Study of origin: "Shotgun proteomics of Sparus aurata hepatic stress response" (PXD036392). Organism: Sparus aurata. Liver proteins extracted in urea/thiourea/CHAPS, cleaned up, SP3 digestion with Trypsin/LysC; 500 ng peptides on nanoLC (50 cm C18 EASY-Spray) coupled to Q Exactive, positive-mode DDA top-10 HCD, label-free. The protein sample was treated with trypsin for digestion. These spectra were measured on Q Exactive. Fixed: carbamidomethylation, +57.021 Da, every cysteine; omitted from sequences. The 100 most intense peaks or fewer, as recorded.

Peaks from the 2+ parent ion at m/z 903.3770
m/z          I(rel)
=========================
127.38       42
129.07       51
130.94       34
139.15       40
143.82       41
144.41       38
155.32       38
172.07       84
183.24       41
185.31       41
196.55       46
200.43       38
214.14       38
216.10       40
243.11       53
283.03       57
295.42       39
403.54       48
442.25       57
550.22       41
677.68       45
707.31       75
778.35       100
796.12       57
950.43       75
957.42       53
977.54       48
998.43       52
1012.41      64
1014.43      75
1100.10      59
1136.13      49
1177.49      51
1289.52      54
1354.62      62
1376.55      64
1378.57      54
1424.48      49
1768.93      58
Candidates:
1. GNAGQSNYGYANSAM(+15.99)ER (90%)
Calculated mass: 1804.7435 Da; Share of listed intensity explained: 22%; Protein match: Fatty acid synthase (FASN, A0A671VFH0); Protein's organism: Sparus aurata; Neutral mass: 1804.739 Da; Order taken from the database: G1-N2, G4-Q5, S6-N7, G9-Y10, A11-R17
Fragment assignments: 172.07 [b2], 243.11 [b3], 950.43 [y9-CH4SO], 1012.41 [b10], 1014.43 [y9], 1177.49 [y10], 1378.57 [y12]